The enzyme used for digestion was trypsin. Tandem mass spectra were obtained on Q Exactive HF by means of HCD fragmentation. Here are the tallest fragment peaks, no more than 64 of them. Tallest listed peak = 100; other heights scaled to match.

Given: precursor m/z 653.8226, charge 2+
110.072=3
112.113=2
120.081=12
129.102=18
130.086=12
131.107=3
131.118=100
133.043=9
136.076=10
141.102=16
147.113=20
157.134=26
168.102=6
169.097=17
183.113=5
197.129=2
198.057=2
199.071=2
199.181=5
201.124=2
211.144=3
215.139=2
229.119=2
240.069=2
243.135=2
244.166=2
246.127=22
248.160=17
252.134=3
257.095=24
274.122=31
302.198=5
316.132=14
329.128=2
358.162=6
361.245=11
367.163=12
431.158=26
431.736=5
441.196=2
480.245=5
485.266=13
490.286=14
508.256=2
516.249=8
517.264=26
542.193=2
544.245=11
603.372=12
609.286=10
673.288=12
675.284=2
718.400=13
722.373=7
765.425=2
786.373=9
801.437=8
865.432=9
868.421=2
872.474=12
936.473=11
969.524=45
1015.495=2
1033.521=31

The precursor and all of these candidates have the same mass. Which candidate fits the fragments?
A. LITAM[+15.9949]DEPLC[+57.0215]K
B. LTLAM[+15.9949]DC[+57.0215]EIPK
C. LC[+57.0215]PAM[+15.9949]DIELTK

C, i.e. LC[+57.0215]PAM[+15.9949]DIELTK.

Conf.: confident
Labelled peaks: [(969.524, "y(9)-CH4SO"), (274.122, "b(2)"), (1033.521, "y(9)"), (517.264, "y(9) 2+"), (431.158, "int PAM[+15.9949]D"), (246.127, "a(2)"), (147.113, "y(1)"), (129.102, "y(1)-H2O"), (248.160, "y(2)"), (490.286, "y(4)"), (316.132, "int PAM[+15.9949]"), (485.266, "y(9)-CH4SO 2+"), (718.400, "y(6)"), (130.086, "y(1)-NH3"), (603.372, "y(5)"), (872.474, "y(8)-CH4SO"), (673.288, "int PAM[+15.9949]DIE"), (361.245, "y(3)"), (936.473, "y(8)"), (544.245, "int PAM[+15.9949]DI"), (865.432, "y(7)"), (133.043, "immonium C(cam)"), (801.437, "y(7)-CH4SO"), (358.162, "int DIE"), (329.128, "int C[+57.0215]PA"), (508.256, "y(9)-H2O 2+")]